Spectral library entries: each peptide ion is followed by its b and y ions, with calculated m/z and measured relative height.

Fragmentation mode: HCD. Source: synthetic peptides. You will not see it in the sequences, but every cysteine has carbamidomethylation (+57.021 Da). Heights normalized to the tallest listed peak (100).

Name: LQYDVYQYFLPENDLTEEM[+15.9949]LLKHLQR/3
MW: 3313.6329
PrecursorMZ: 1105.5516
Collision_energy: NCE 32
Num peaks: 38
175.119 17 y1
242.150 87 b2
303.178 12 y2
405.213 17 b3
416.262 21 y3
520.240 25 b4
553.320 56 y4
592.334 3 y9^2+
619.309 17 b5
681.415 28 y5
707.380 3 y11^2+
763.922 8 y12^2+
782.372 8 b6
794.500 15 y6
821.435 2 y13^2+
878.457 7 y14^2+
907.584 8 y7
910.430 4 b7
942.978 4 y15^2+
991.504 100 y16^2+
1048.046 25 y17^2+
1054.619 5 y8
1073.494 3 b8
1121.580 23 y18^2+
1183.662 6 y9
1203.112 21 y19^2+
1220.562 3 b9
1267.141 6 y20^2+
1312.704 6 y10
1348.673 15 y21^2+
1398.207 3 y22^2+
1413.752 9 y11
1526.836 5 y12
1537.252 4 y24^2+
1641.863 2 y13
1755.906 2 y14
1884.948 1 y15
1982.001 13 y16

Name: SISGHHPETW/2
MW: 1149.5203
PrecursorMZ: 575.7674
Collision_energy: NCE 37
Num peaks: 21
201.123 70 b2
205.097 93 y1
306.145 100 y2
345.177 2 b4
358.677 2 b7^2+
423.199 19 b8^2+
432.193 1 y7^2+
435.187 3 y3
473.723 4 b9^2+
475.709 7 y8^2+
482.236 44 b5
532.240 52 y4
532.251 52 y9^2+
619.295 72 b6
669.299 28 y5
716.347 6 b7
806.358 8 y6
845.390 20 b8
863.379 10 y7
946.438 4 b9
950.411 62 y8

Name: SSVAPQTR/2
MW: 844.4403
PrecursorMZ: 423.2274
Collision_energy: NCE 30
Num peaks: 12
175.071 17 b2
175.119 13 y1
251.143 32 y4^2+
274.140 17 b3
276.167 2 y2
286.661 1 y5^2+
345.177 2 b4
404.225 2 y3
501.278 100 y4
572.315 74 y5
671.383 38 y6
758.416 1 y7

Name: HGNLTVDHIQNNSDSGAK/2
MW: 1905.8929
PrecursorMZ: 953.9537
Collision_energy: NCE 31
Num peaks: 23
195.088 58 b2
275.171 24 y3
309.131 47 b3
362.203 100 y4
422.215 13 b4
477.230 14 y5
523.262 13 b5
622.331 23 b6
737.358 61 b7
773.356 21 b14^2+
792.348 55 y8
845.382 26 b16^2+
856.914 29 y16^2+
874.417 27 b8
880.901 20 b17^2+
885.424 76 y17^2+
920.407 48 y9
987.501 62 b9
1033.491 45 y10
1170.550 79 y11
1285.577 53 y12
1384.645 17 y13
1485.693 21 y14

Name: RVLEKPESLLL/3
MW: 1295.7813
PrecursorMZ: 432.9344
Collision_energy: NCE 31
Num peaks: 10
132.102 100 y1
245.186 28 y2
256.177 10 b2
369.261 10 b3
426.751 13 b7^2+
470.267 18 b8^2+
498.303 54 b4
526.809 31 b9^2+
626.398 49 b5
852.494 21 b7

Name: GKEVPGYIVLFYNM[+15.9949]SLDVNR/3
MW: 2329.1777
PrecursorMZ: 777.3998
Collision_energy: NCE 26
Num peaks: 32
175.119 22 y1
186.124 14 b2
289.162 30 y2
315.166 4 b3
388.230 20 y3
414.235 61 b4
422.732 13 b8^2+
425.708 6 y7^2+
472.266 26 b9^2+
482.729 17 y8^2+
503.257 45 y4
528.808 13 b10^2+
564.261 21 y9^2+
602.342 6 b11^2+
616.341 35 y5
637.795 30 y10^2+
694.337 16 y11^2+
703.373 100 y6
731.372 31 b7
743.872 14 y12^2+
800.414 6 y13^2+
814.413 15 b14^2+
844.456 47 b8
850.409 44 y7
943.525 56 b9
958.982 11 y16^2+
964.452 65 y8
1056.609 47 b10
1127.515 54 y9
1203.677 22 b11
1274.583 36 y10
1366.741 13 b12

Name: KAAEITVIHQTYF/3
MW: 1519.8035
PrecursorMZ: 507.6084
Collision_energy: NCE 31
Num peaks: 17
166.086 100 y1
200.139 5 b2
271.176 3 b3
307.679 3 b6^2+
329.150 7 y2
357.213 1 b7^2+
400.219 13 b4
482.285 22 b9^2+
513.303 17 b5
546.314 47 b10^2+
596.838 45 b11^2+
614.351 9 b6
678.370 4 b12^2+
713.419 10 b7
826.503 19 b8
907.467 1 y7
963.562 14 b9